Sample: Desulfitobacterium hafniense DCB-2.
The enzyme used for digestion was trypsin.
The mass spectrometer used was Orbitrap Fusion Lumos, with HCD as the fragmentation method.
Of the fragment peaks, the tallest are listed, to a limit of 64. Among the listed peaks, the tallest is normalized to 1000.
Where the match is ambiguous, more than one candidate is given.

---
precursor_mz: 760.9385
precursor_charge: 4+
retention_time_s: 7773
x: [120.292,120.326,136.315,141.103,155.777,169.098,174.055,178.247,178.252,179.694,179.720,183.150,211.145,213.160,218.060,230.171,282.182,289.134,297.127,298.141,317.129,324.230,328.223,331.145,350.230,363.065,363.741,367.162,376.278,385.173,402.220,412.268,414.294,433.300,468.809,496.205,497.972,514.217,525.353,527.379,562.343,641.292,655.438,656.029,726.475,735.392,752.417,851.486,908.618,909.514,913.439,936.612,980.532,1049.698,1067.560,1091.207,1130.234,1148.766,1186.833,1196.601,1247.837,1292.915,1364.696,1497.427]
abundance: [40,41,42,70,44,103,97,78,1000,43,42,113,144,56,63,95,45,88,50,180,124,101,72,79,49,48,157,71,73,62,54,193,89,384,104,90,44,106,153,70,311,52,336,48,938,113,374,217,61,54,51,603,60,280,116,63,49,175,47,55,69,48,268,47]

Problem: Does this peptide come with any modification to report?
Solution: Yes. Present: a TMT 6/10/11-plex tag on the N-terminus, carbamidomethylation on C12, oxidation to kynurenine on W21 and a TMT 6/10/11-plex tag on K24.

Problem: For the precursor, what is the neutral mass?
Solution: The m/z less the proton mass (1.00728), all multiplied by 4, is 3039.725 Da.

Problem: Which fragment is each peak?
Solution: 376.278 is y1 +K(+229.16), 433.300 is y2 +G, 562.343 is y3 +E, 752.417 is y4 +W(+3.99), 851.486 is y5 +V, 980.532 is y6 +E, 1067.560 is y7 +S, 1196.601 is y8 +E, 1364.696 is y10 +PA, 414.294 is b2 +(+229.16)-AL, 527.379 is b3 +L, 655.438 is b4 +Q, 726.475 is b5 +A, 936.612 is b7 +PL, 1049.698 is b8 +I, 1148.766 is b9 +V, 1247.837 is b10 +V, 735.392 is y4-NH3, 908.618 is a7, 141.103 is internal AP-CO, 169.098 is internal AP, 183.150 is internal PL-CO, 211.145 is internal PL, 213.160 is internal IV, 218.060 is internal C(+57.02)G, 282.182 is internal APL, 298.141 is internal PAE, 317.129 is internal C(+57.02)GV, 324.230 is internal PLI, 331.145 is internal LC(+57.02)G, 385.173 is internal PAES, 514.217 is internal PAESE, 230.171 is tag ion

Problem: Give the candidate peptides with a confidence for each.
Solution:
- (+229.16)-ALLQAPLIVVLC(+57.02)GVPAESEVW(+3.99)EGK(+229.16) 0.90